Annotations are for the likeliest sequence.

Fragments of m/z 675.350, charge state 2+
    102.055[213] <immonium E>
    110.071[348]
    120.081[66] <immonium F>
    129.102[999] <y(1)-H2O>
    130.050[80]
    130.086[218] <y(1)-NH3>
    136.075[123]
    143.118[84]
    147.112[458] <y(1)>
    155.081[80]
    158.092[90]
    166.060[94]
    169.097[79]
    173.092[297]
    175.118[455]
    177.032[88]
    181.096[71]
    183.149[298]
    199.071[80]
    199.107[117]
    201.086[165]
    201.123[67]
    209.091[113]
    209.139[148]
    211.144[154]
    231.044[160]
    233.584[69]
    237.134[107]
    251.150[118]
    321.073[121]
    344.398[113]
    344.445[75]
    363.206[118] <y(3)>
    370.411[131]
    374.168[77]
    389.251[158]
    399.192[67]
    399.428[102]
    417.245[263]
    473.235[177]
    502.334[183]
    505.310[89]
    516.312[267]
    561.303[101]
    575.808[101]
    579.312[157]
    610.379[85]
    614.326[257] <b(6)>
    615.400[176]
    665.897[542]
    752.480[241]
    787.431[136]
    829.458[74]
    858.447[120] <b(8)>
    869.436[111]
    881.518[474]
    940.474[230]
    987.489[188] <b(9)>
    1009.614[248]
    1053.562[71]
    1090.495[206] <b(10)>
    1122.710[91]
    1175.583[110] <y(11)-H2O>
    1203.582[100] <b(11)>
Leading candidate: RAVEGTPFECLK
How sure: 0.90
Competing matches: none in contention
Monoisotopic mass: 1348.6809 Da | Explained intensity: 27% | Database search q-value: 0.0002 | Protein match: Large ribosomal subunit protein uL10 (rplJ, P0A7J5) | Measured neutral mass: 1348.685 Da

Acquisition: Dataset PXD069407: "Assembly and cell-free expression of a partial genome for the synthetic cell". A multicistronic plasmid carrying several genes relevant to a synthetic cell, forming a partial minimal genome, was expressed in the recombinant PURE cell-free system. Conditions of this sample: material: cell-free expression reaction (PURE system); time: 16 h at 37 °C; extract: tryptic digest. Proteins were proteolysed with trypsin. Mass spectrometer: Q Exactive.